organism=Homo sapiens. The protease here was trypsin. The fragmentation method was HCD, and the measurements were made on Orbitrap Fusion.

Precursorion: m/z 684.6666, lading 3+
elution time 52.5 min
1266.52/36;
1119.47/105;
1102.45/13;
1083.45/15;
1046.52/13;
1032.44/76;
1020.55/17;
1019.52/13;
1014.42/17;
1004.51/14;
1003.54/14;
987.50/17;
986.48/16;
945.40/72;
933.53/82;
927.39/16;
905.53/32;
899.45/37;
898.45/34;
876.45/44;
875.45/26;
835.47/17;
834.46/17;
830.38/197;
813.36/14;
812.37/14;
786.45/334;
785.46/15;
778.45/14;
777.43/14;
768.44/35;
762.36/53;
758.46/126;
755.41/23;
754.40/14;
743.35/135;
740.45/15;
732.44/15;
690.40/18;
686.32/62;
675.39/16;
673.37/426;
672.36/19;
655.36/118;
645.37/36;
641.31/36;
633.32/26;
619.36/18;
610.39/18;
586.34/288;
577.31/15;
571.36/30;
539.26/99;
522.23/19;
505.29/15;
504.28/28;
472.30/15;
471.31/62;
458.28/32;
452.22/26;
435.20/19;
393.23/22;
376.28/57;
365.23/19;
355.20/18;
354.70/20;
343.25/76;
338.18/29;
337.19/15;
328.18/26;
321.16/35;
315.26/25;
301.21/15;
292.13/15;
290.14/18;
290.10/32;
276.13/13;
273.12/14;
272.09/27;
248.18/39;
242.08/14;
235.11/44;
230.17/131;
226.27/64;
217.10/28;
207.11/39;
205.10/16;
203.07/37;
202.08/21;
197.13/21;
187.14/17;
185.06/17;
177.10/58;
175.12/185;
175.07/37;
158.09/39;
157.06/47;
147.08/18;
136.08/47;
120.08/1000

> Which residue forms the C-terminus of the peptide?
Arginine, symbol R.

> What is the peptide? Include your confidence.
  [TMT6plex]-LQDSLFSSDSGFSNYR (high, 99%)

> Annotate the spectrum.
Imm-F 120.08 | Imm-Y 136.08 | internal SS-CO 147.08 | internal SS-H2O 157.06 | y1-NH3+ 158.09 | internal SS 175.07 | y1+ 175.12 | internal GF-CO 177.10 | internal DS-H2O 185.06 | internal SN 202.08 | internal DS 203.07 | internal GF 205.10 | internal FS-CO 207.11 | internal FS-H2O 217.10 | cleaved tag 230.17 | internal FS 235.11 | internal SSD-H2O 272.09 | internal SSD 290.10 | internal SGF 292.13 | a1+ 315.26 | y2-NH3+ 321.16 | y2+ 338.18 | b1+ 343.25 | y3-NH3+ 435.20 | y3+ 452.22 | b2+ 471.31 | y4-NH3+ 522.23 | y4+ 539.26 | b3+ 586.34 | a4+ 645.37 | b4-H2O+ 655.36 | b4+ 673.37 | y5+ 686.32 | y6+ 743.35 | a5+ 758.46 | b5-H2O+ 768.44 | b5+ 786.45 | y7-H2O+ 812.37 | y7-NH3+ 813.36 | y7+ 830.38 | a6+ 905.53 | y8-H2O+ 927.39 | b6+ 933.53 | y8+ 945.40 | y9-H2O+ 1014.42 | b7+ 1020.55 | y9+ 1032.44 | y10+ 1119.47 | y11+ 1266.52

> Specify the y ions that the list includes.
y1, y2, y3, y4, y5, y6, y7, y8, y9, y10 and y11.

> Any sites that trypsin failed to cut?
Zero.

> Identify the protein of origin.
Diacylglycerol O-acyltransferase 1 (DGAT1, O75907), residues 71 to 86.

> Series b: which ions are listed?
b1, b2, b3, b4, b5, b6 and b7.